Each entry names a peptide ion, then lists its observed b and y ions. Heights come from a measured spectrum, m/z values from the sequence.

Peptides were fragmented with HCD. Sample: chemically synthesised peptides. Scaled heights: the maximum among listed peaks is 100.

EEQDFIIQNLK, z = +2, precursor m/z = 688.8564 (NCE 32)
147.1128|12% <y1>, 259.0925|13% <b2>, 260.1969|9% <y2>, 374.2398|35% <y3>, 387.1510|4% <b3>, 502.1780|6% <b4>, 502.2984|45% <y4>, 615.3824|100% <y5>, 649.2464|5% <b5>, 728.4665|54% <y6>,
762.3304|3% <b6>, 875.5349|30% <y7>, 990.5618|30% <y8>, 1118.6205|9% <y9>

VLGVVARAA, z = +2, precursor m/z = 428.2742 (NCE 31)
213.1598|14% <b2>, 270.1812|10% <b3>, 317.1932|2% <y3>, 388.2303|9% <y4>, 487.2987|27% <y5>, 586.3671|6% <y6>, 643.3886|100% <y7>, 756.4727|15% <y8>

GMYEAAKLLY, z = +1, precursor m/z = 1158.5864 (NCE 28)
295.1652|1% <y2>, 352.1326|5% <b3>, 481.1751|8% <b4>, 536.3442|21% <y4>, 552.2123|21% <b5>, 607.3813|9% <y5>, 623.2494|40% <b6>, 678.4185|5% <y6>, 751.3444|13% <b7>, 807.4611|1% <y7>,
864.4284|100% <b8>, 970.5244|2% <y8>, 977.5125|63% <b9>

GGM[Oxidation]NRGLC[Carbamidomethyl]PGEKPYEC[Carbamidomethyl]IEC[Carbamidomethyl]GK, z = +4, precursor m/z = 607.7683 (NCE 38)
115.0502|8% <b2>, 147.1128|20% <y1>, 204.1343|37% <y2>, 262.0856|9% <b3>, 266.6185|3% <b5^2>, 295.1292|3% <b6^2>, 351.6712|11% <b7^2>, 364.1649|80% <y3>, 431.6866|2% <b8^2>, 493.2075|54% <y4>,
522.9024|6% <y13^3>, 532.2296|18% <b5>, 578.2441|12% <y9^2>, 589.2511|30% <b6>, 606.2916|29% <y5>, 642.2916|11% <y10^2>, 702.3351|81% <b7>, 735.3236|9% <y12^2>, 766.3222|37% <y6>, 783.8500|30% <y13^2>,
862.3658|13% <b8>, 895.3648|23% <y7>, 920.4073|3% <y15^2>, 1058.4281|20% <y8>, 1145.4827|2% <b11>, 1155.4810|100% <y9>, 1283.5759|6% <y10>, 1469.6399|4% <y12>

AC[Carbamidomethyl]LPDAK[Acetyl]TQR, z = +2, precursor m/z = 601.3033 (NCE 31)
175.1190|2% <y1>, 232.0750|44% <b2>, 345.1591|5% <b3>, 404.2252|3% <y3>, 429.2274|29% <y7^2>, 485.7694|6% <y8^2>, 574.3307|3% <y4>, 645.3679|18% <y5>, 760.3948|10% <y6>, 857.4476|100% <y7>,
970.5316|16% <y8>

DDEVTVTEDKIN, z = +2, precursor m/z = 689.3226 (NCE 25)
133.0608|20% <y1>, 231.0612|25% <b2>, 246.1448|4% <y2>, 360.1038|100% <b3>, 374.2398|4% <y3>, 459.1722|43% <b4>, 489.2667|8% <y4>, 560.2198|24% <b5>, 566.7538|2% <b10^2>, 574.2957|1% <y10^2>,
618.3093|15% <y5>, 659.2883|15% <b6>, 719.3570|71% <y6>, 760.3359|7% <b7>, 818.4254|33% <y7>, 889.3785|2% <b8>, 919.4731|98% <y8>, 1018.5415|18% <y9>, 1132.5005|16% <b10>, 1147.5841|5% <y10>,
1245.5845|28% <b11>

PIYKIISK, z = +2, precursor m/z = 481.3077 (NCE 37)
147.1128|32% <y1>, 211.1441|72% <b2>, 234.1448|77% <y2>, 294.7076|1% <y5^2>, 308.1969|1% <b5^2>, 347.2289|61% <y3>, 374.2074|20% <b3>, 376.2393|4% <y6^2>, 432.7813|4% <y7^2>, 460.3130|49% <y4>,
502.3024|22% <b4>, 588.4079|31% <y5>, 615.3865|24% <b5>, 728.4705|7% <b6>, 751.4713|100% <y6>, 815.5026|2% <b7>, 864.5553|29% <y7>

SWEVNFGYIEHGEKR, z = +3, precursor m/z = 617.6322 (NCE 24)
175.1190|2% <y1>, 274.1186|41% <b2>, 303.2139|3% <y2>, 403.1612|14% <b3>, 434.7354|1% <y7^2>, 489.2780|2% <y4>, 502.2296|2% <b4>, 544.7778|9% <y9^2>, 618.3120|20% <y10^2>, 626.3369|3% <y5>,
675.3335|30% <y11^2>, 724.8677|41% <y12^2>, 755.3795|2% <y6>, 789.3890|100% <y13^2>, 868.4636|2% <y7>, 1088.5483|2% <y9>

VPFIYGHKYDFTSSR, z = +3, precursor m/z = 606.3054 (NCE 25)
197.1284|14% <b2>, 344.1969|9% <b3>, 450.2307|6% <y4>, 457.2809|6% <b4>, 471.7634|9% <b8^2>, 502.2458|9% <y8^2>, 553.2951|9% <b9^2>, 570.7753|6% <y9^2>, 597.2991|14% <y5>, 599.2860|14% <y10^2>,
610.8086|9% <b10^2>, 680.8177|49% <y11^2>, 712.3260|11% <y6>, 737.3597|43% <y12^2>, 810.8939|100% <y13^2>, 859.4203|60% <y14^2>, 875.3893|20% <y7>

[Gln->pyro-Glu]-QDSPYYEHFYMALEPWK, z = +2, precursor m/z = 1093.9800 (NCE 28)
147.1128|6% <y1>, 333.1921|10% <y2>, 411.1510|11% <b4>, 430.2449|100% <y3>, 559.2875|12% <y4>, 574.2144|20% <b5>, 657.2591|1% <b10^2>, 661.3235|7% <y10^2>, 672.3715|6% <y5>, 722.7794|2% <b11^2>,
725.8448|2% <y11^2>, 737.2777|7% <b6>, 743.4086|10% <y6>, 758.2979|3% <b12^2>, 807.3765|10% <y12^2>, 866.3203|4% <b7>, 874.4492|7% <y7>, 937.4346|17% <y14^2>, 980.9506|24% <y15^2>, 1003.3792|18% <b8>,
1037.5125|17% <y8>, 1150.4476|15% <b9>, 1184.5809|17% <y9>, 1313.5110|11% <b10>, 1321.6398|21% <y10>, 1444.5514|12% <b11>, 1450.6824|13% <y11>, 1515.5885|13% <b12>, 1613.7457|6% <y12>, 1628.6726|11% <b13>,
1757.7152|29% <b14>, 1776.8091|1% <y13>

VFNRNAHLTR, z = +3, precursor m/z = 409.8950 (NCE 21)
175.1190|3% <y1>, 247.1441|3% <b2>, 263.6584|10% <y4^2>, 276.1666|9% <y2>, 299.1770|4% <y5^2>, 389.2507|37% <y3>, 420.2172|19% <b7^2>, 434.2490|3% <y7^2>, 476.7592|3% <b8^2>, 491.2705|74% <y8^2>,
526.3096|11% <y4>, 564.8047|100% <y9^2>, 631.3311|4% <b5>, 702.3682|13% <b6>